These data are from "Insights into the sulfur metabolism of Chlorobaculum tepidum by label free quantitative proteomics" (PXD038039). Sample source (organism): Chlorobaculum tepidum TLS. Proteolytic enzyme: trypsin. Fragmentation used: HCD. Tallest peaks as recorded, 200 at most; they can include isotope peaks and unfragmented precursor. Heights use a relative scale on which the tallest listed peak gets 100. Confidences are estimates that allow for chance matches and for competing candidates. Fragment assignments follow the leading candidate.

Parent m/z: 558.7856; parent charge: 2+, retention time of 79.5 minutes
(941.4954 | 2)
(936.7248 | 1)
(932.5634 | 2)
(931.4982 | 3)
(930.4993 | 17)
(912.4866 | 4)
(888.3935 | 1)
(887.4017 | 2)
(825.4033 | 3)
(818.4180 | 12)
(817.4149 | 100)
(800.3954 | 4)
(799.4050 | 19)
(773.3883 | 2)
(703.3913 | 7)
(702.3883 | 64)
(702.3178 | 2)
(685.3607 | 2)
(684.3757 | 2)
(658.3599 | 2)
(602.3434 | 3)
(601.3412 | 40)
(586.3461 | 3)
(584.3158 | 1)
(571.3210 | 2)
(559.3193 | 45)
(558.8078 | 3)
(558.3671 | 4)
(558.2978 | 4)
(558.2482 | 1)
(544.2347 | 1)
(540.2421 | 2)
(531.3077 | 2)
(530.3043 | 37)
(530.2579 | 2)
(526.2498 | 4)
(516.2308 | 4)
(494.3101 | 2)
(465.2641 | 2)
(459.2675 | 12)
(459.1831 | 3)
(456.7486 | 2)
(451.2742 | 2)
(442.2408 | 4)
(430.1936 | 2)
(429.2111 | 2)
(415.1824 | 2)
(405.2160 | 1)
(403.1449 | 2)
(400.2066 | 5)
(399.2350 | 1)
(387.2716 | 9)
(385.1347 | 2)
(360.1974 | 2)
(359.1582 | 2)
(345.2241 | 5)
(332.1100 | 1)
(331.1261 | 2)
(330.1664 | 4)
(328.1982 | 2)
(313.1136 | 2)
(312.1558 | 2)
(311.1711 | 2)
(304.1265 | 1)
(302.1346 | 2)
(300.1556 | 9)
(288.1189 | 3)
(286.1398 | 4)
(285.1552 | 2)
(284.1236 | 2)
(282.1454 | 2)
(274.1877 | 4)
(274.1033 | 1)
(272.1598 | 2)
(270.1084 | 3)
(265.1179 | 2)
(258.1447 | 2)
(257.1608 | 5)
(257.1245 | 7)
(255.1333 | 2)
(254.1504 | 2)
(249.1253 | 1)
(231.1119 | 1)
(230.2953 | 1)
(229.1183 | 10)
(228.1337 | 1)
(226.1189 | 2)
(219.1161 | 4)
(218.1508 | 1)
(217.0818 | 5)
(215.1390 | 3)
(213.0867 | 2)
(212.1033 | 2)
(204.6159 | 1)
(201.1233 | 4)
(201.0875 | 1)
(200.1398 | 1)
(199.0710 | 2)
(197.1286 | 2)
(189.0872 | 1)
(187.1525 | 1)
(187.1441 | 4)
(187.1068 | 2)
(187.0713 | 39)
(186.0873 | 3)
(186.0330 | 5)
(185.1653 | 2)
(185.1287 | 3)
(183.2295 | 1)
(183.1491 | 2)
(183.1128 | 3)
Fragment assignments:
y8+ 817.4149
y7+ 702.3883
y6+ 601.3412
b2+ 187.0713
y5+ 530.3043
y8-H2O+ 799.4050
y9+ 930.4993
y4+ 459.2675
y8+ iso1 818.4180
int LD 229.1183
b3+ 300.1556
y7+ iso1 703.3913
int AAN 257.1245
int DT 217.0818
y8-H2O++ 400.2066
y2-NH3+ 257.1608
y3+ 345.2241
y8-NH3+ 800.3954
int LD-CO 201.1233
int LDT 330.1664
y2+ 274.1877
b5+ 516.2308
y4-NH3+ 442.2408
y9-H2O+ 912.4866
int DTA-H2O 270.1084
y9+ iso1 931.4982
int AN 186.0873
y6+ iso1 602.3434
int AL 185.1287
int DTA 288.1189
b4+ 415.1824
int LDT-H2O 312.1558
y7-NH3+ 685.3607
y7-H2O+ 684.3757
int NAV 285.1552
y9-H2O++ 456.7486
int DT-H2O 199.0710
y5+ iso1 531.3077
int DTAA 359.1582
a3+ 272.1598
y3-NH3+ 328.1982
b3-H2O+ 282.1454
y6-NH3+ 584.3158
int DT-CO 189.0872
Peptide: DALDTAANAVR (confident, 99%)
Explained intensity: 71%
Protein match: ABC-type export system, membrane fusion protein (CT0553, Q8KEX9)
Location: 139-149
Protein's organism: Chlorobaculum tepidum
Precursor neutral mass: 1115.557 Da
Residues the ladder does not order: D1-A2, V10-R11